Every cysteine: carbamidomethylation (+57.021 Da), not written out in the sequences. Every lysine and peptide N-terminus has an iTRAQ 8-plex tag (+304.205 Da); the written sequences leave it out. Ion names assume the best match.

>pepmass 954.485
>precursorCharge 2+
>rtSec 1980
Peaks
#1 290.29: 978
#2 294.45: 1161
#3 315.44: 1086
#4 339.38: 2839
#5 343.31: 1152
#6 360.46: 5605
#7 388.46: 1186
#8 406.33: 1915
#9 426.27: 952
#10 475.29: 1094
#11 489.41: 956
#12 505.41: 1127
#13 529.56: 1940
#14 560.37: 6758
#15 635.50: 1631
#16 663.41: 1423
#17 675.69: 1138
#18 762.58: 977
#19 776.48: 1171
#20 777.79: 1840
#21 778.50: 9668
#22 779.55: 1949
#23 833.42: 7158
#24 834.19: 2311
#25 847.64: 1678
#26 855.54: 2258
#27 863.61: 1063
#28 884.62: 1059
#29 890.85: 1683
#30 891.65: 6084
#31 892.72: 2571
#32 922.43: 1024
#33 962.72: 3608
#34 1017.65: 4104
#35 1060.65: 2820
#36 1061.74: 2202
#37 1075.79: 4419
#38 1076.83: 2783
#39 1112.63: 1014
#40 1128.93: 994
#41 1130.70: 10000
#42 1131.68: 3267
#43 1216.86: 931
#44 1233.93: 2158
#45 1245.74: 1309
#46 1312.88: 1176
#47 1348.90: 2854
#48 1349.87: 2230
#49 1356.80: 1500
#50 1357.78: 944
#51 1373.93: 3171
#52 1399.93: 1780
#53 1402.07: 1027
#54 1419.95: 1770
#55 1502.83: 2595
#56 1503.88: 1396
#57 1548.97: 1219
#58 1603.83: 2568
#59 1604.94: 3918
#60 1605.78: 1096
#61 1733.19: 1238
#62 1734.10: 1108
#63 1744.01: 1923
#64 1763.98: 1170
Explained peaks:
| m/z | ion |
|---|---|
| 360.46 | y3 |
| 489.41 | y4 |
| 560.37 | y5 |
| 776.48 | y7 |
| 833.42 | y8 |
| 1017.65 | y10 |
| 1130.70 | y11 |
| 1245.74 | y12 |
| 1373.93 | y13 |
| 1502.83 | y14 |
| 406.33 | b1 |
| 663.41 | b3 |
| 778.50 | b4 |
| 891.65 | b5 |
| 962.72 | b6 |
| 1075.79 | b7 |
| 1233.93 | b9 |
| 1348.90 | b10 |
| 1419.95 | b11 |
| 1548.97 | b12 |
| 343.31 | y3-17 |
| 1356.80 | y13-17 |
| 1216.86 | b9-17 |
| 635.50 | a3 |
| 863.61 | a5 |
| 779.55 | b4 iso1 |
| 892.72 | b5 iso1 |
| 1076.83 | b7 iso1 |
| 1131.68 | y11 iso1 |
| 1349.87 | b10 iso1 |
| 1357.78 | y13-17 iso1 |
| 1503.88 | y14 iso1 |
Likeliest peptide: TEQDLALGTDAEGQR
How sure: secure
Modified residues: only the fixed ones | Monoisotopic mass: 1906.9539 Da | Share of listed intensity explained: 66% | Cleavages seen: 12 of 14 | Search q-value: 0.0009 | Order taken from the database: G13-R15

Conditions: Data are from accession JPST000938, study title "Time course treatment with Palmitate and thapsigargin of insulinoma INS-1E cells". The sample was prepared from Rattus rattus. Conditions of this sample: material: INS-1E insulinoma cells; strain: INS-1E. The digesting enzyme was trypsin. The measurements used LTQ Orbitrap Velos as the mass spectrometer and CID for fragmentation. Fragment m/z values are accurate only to about 0.5.